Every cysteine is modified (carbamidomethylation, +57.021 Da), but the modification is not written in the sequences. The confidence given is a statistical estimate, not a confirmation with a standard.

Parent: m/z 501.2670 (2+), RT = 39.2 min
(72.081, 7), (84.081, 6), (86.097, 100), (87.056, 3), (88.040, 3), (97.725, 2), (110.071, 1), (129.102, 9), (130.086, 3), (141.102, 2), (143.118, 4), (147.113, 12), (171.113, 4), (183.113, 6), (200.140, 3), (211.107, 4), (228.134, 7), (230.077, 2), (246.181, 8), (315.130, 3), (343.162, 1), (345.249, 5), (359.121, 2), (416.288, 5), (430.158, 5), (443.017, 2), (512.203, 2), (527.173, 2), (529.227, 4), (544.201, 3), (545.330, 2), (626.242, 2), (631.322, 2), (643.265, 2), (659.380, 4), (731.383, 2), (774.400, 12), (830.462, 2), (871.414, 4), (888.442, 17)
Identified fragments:
86.097 → Imm-L/I
888.442 → y8
774.400 → y7
147.113 → y1
129.102 → y1-H2O
246.181 → y2
72.081 → Imm-V
228.134 → b2
84.081 → Imm-K-NH3
430.158 → int DNEA
345.249 → y3
416.288 → y4
871.414 → y8-NH3
171.113 → int AV
211.107 → b2-NH3
143.118 → int AV-CO
130.086 → y1-NH3
87.056 → Imm-N
88.040 → Imm-D
200.140 → a2
315.130 → int NEA
545.330 → y5
230.077 → int ND
359.121 → int DNE
343.162 → b3
Match: INDNEAVVK (confidence 0.99)
Share of listed intensity explained: 86%
Cleavages seen: 8 of 8
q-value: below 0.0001
Stretches of unproven order: none

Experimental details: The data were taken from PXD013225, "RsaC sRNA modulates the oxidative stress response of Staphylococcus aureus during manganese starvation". The sample under study is from Staphylococcus aureus. Conditions of this sample: material: cytoplasmic proteins; method: label-free nanoLC-MS/MS. Proteins were subjected to digestion with trypsin.